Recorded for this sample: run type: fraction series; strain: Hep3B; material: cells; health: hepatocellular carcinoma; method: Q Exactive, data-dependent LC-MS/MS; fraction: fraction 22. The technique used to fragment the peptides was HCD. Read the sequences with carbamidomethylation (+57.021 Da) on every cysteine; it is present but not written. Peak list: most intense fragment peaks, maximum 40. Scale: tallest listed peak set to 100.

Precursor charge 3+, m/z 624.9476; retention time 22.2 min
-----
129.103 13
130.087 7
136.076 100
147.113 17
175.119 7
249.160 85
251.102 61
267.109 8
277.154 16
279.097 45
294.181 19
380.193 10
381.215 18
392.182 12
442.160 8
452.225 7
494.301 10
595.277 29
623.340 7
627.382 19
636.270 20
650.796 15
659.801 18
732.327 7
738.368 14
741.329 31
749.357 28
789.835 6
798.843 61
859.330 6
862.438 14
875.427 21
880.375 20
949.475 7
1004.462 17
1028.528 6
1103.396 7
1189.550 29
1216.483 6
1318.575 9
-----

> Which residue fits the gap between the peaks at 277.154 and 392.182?
A difference of 115.028 is observed; it matches aspartate (D), residue mass 115.027.

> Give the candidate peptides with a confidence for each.
LYDYEGQEHDELSFK
Certainty: almost certain, 99%
Other contenders: none

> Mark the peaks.
129.10 is y1-H2O | 130.09 is y1-NH3 | 136.08 is imm. Y | 147.11 is y1 | 249.16 is a2 | 251.10 is internal YD-CO | 267.11 is internal EH | 277.15 is b2 | 279.10 is internal YD | 294.18 is y2 | 381.22 is y3 | 392.18 is b3 | 442.16 is internal YDY | 494.30 is y4 | 595.28 is y10++ | 623.34 is y5 | 650.80 is y11-H2O++ | 659.80 is y11++ | 732.33 is y12-H2O++ | 738.37 is y6 | 741.33 is y12++ | 789.84 is y13-H2O++ | 798.84 is y13++ | 875.43 is y7 | 880.38 is y14++ | 1004.46 is y8 | 1189.55 is y10 | 1318.58 is y11

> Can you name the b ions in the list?
b2 and b3.